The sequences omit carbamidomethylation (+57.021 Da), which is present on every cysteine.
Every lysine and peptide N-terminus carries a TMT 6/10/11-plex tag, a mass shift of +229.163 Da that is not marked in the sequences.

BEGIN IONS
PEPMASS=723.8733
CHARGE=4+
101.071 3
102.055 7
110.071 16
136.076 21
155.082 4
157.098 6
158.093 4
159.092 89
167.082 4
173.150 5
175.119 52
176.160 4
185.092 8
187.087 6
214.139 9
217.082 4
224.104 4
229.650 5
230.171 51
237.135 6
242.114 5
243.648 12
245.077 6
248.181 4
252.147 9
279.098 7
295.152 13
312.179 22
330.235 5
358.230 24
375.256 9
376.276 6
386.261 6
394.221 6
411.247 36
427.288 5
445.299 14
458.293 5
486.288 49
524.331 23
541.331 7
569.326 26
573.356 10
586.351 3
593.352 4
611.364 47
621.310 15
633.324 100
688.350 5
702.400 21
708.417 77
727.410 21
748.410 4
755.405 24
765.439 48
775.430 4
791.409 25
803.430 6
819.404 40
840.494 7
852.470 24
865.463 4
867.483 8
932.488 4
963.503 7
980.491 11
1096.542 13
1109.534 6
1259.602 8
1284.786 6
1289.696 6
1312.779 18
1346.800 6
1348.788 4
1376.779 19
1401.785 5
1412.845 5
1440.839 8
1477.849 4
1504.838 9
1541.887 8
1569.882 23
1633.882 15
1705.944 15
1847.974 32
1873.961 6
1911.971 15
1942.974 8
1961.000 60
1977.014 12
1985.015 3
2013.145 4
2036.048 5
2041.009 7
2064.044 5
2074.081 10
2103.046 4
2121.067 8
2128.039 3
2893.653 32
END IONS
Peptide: QQM(+15.99)WISKQEYDESGPSIVHR
Reliability: 99%
Formula: C121[13C]8H200N32[15N]2O39S
Mass error: -0.0 ppm
Cleavages seen: 19 of 19
Measured neutral mass: 2891.464 Da
Ion assignments: b3 (633.324); W immonium (159.092); y6 (708.417); y15 (1961.000); y1 (175.119); cleaved tag (230.171); b2 (486.288); y7 (765.439); y5 (611.364); b4 (819.404); y3 (411.247); b11-CH4SO (1847.974); b3-CH4SO (569.326); a4 (791.409); b1 (358.230); y8 (852.470); b4-CH4SO (755.405); b9-CH4SO (1569.882); y4 (524.331); y2 (312.179); Y immonium (136.076); SKQE internal (702.400); b7 (1376.779); b7-CH4SO (1312.779); H immonium (110.071); b9 (1633.882); b11 (1911.971); SK internal (445.299); y2-NH3 (295.152); y10 (1096.542); b12-CH4SO (1977.014); y16 (2074.081); SKQ internal (573.356); b8 (1504.838); b14-CH4SO (2121.067); b8-CH4SO (1440.839); y15-H2O (1942.974); PS internal (185.092); y11 (1259.602); E immonium (102.055); YD internal (279.098); y9-H2O (963.503); b12 (2041.009); PS-CO internal (157.098); y3-NH3 (394.221); y14 (1873.961); VH internal (237.135); DE internal (245.077); b13-CH4SO (2064.044); SGP internal (242.114); SK-H2O internal (427.288); a1 (330.235); a2 (458.293); y7-NH3 (748.410); a7 (1348.788); PS-H2O internal (167.082); SGP-H2O internal (224.104); GP internal (155.082); y1-NH3 (158.093); b5 (932.488); y5-H2O (593.352); ES internal (217.082); Q immonium (101.071); b13 (2128.039)

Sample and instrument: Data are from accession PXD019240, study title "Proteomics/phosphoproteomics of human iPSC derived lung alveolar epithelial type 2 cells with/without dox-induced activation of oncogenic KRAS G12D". The sample was sourced from Homo sapiens. The sample: strain: iPSC line with NKX2-1 GFP and SFTPC tdTomato reporters; material: iPSC-derived alveolar epithelial type 2 cells; genotype: doxycycline-inducible KRAS G12D in AAVS1; extract: whole proteome; tmt mix: doxycycline vs vehicle. Peptides were produced with trypsin as the protease. Run on Q Exactive HF-X. The peak lists were processed by MaxQuant, which moves fragments of known charge to their 1+ m/z.